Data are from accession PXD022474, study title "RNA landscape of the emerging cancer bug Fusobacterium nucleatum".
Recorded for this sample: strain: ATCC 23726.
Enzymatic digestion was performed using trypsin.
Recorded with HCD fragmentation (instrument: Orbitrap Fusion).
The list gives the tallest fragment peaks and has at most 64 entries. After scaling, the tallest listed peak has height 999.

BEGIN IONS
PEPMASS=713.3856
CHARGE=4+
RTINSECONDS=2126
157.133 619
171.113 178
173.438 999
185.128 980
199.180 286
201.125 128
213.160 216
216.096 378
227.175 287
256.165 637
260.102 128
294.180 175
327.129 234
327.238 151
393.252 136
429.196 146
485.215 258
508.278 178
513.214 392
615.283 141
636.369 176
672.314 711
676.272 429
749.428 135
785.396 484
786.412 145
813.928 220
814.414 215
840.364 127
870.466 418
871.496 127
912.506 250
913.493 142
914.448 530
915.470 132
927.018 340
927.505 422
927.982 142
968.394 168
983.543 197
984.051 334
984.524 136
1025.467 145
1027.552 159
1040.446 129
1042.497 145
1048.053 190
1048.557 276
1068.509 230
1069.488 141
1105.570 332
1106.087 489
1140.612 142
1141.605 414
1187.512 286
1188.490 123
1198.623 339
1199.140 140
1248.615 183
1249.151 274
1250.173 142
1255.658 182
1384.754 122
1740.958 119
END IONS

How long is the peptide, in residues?
25 amino acid residues.

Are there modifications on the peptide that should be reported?
None.

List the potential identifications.
1. IAAVTNADELILNEKDIDYLKDVFK	99%

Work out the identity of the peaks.
157.133: a(2)
185.128: b(2)
256.165: b(3)
294.180: y(2)
393.252: y(3)
429.196: int. ADEL
508.278: y(4)
636.369: y(5)
813.928: y(13)^2+
870.466: y(14)^2+
912.506: y(7)
927.018: y(15)^2+
983.543: y(16)^2+
984.051: y(16)^2+ 13C
1027.552: y(8)
1048.053: y(17)^2+
1048.557: y(17)^2+ 13C
1105.570: y(18)^2+
1140.612: y(9)
1255.658: y(10)

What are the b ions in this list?
b2 and b3.

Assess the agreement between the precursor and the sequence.
The mass error is +2.5 ppm, as the calculated m/z is 713.3838.

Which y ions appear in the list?
y2, y3, y4, y5, y7, y8, y9, y10, y13, y14, y15, y16, y17 and y18.

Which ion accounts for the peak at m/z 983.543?
The annotation at m/z 983.543 is y(16)^2+, which stands for the last 16 residues (LILNEKDIDYLKDVFK), charge 2+.